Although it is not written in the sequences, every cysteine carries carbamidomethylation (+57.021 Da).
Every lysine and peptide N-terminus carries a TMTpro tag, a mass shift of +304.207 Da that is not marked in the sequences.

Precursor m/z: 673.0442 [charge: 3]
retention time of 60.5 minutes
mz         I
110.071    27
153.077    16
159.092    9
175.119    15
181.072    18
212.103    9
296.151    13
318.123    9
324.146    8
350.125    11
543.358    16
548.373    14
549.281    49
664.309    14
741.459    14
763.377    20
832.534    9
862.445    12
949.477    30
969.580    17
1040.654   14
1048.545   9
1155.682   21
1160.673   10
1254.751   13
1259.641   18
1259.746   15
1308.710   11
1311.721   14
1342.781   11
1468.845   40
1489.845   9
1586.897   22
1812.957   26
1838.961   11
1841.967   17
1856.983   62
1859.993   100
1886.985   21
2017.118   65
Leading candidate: RVPTPNVSVVDLTCR
Match probability: 0.99
Precursor mass error: -0.2 ppm | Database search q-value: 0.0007
Ion assignments: 175.119 is y1, 549.281 is y4, 664.309 is y5, 763.377 is y6, 862.445 is y7, 949.477 is y8, 1048.545 is y9, 1259.641 is y11, 969.580 is b6, 1155.682 is b8, 1254.751 is b9, 1468.845 is b11, 318.123 is y2-NH3, 324.146 is y5-NH3^2+, 543.358 is b2-NH3, 741.459 is b4-NH3, 2017.118 is prec

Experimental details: Species sampled: Rattus norvegicus. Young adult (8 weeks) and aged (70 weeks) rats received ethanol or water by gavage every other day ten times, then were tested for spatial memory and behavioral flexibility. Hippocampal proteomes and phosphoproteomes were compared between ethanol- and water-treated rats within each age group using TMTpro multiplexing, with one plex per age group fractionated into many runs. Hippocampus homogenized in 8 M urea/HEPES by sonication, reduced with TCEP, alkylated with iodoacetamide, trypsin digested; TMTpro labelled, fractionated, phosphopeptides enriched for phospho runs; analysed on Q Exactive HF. Sample conditions: material: hippocampus; time: aged (70 weeks old at start); tmt mix: ethanol gavage and water gavage rats; fraction: 7. Proteins were subjected to digestion with trypsin. MS instrument: Q Exactive HF.